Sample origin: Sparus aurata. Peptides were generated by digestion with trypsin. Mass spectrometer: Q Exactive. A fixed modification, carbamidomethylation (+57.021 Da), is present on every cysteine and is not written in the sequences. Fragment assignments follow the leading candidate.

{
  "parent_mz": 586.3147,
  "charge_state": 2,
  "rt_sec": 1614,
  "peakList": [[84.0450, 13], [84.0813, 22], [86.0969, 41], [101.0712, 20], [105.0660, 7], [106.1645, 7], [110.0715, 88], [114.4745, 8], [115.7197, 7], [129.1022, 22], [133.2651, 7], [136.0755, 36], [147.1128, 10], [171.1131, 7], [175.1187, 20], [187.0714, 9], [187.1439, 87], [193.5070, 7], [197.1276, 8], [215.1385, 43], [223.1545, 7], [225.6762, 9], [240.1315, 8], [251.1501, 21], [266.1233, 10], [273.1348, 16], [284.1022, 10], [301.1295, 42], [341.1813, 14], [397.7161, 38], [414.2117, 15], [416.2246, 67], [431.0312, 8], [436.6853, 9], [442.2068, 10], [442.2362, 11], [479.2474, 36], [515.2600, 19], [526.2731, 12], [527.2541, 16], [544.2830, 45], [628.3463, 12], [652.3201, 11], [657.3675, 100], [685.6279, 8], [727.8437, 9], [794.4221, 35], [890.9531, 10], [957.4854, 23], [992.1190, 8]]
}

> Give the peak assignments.
657.3675 (y6) | 110.0715 (immonium H) | 187.1439 (a2) | 416.2246 (y4) | 544.2830 (y5) | 215.1385 (b2) | 301.1295 (int YH) | 86.0969 (immonium L/I) | 397.7161 (y7^2) | 479.2474 (y8^2) | 136.0755 (immonium Y) | 794.4221 (y7) | 957.4854 (y8) | 251.1501 (int HL) | 175.1187 (y1) | 101.0712 (immonium Q) | 515.2600 (b4) | 527.2541 (y5-NH3) | 273.1348 (int YH-CO) | 414.2117 (int IYH) | 84.0450 (immonium Q-NH3) | 628.3463 (b5) | 526.2731 (y5-H2O) | 197.1276 (b2-H2O) | 223.1545 (int HL-CO)

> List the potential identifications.
TIYHLQPSGR
Estimated confidence: near certain
Runners-up: none close

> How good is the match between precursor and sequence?
The calculated value is m/z 586.3146, and the resulting error is +0.2 ppm.